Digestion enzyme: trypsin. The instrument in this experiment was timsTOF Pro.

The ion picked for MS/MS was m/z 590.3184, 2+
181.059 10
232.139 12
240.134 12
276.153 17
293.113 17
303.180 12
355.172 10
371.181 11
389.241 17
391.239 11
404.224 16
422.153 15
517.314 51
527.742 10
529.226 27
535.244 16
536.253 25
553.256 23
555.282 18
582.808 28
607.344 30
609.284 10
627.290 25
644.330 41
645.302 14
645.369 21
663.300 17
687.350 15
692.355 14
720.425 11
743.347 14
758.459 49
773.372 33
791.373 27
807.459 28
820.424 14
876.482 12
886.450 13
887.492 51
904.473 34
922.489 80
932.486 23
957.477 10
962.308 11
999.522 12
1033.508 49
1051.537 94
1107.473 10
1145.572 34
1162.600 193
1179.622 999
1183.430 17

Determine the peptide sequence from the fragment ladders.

The precursor appears at m/z 590.3184 with charge 2+; its neutral mass is 1178.622 Da.

y ladder as read from the C-terminus, with water plus a proton (19.018) as the base:
y2 276.153: +257.135 = a gap, perhaps A + W, or E + K, or R + T
y3 389.241: +113.088 = L/I
y5 607.344: +218.103 = a gap, perhaps A + F
y6 720.425: +113.081 = L/I
y7 807.459: +87.034 = S
y8 922.489: +115.030 = D
y9 1051.537: +129.048 = E
Step from the last y ion to MH+: 128.09 = K

Starting from a proton (1.007), the b series reads from the N-terminus:
b 644.330: +643.323 = a gap, not read here
b 904.473: +260.143 = a gap, perhaps F + L/I
b 1033.508: +129.035 = E
How far from the last b ion to MH+ minus water? 128.11 = K

From b 644.330, y 607.344 and the neutral mass: 71.04 = A
From b 644.330, y 389.241 and the neutral mass: 147.07 = F

Peptide match KEDSIAFLEK; calc. mass 1178.618 Da. Note that the steps do not separate L from I.

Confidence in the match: 0.99
Fragment ions:
240.134,b2-H2O+
276.153,y2+
389.241,y3+
555.282,b5-H2O+
607.344,y5+
627.290,b6-NH3+
644.330,b6+
720.425,y6+
773.372,b7-H2O+
807.459,y7+
876.482,a8+
886.450,b8-H2O+
904.473,b8+
922.489,y8+
1033.508,b9+
1051.537,y9+
1179.622,precursor+
Likely co-fragmented peptide: YEELQITAGR [z=2] - y2+ 232.139, b2+ 293.113, y4+ 404.224, b3+ 422.153, y6+ 645.369, b5+ 663.300, y8+ 887.492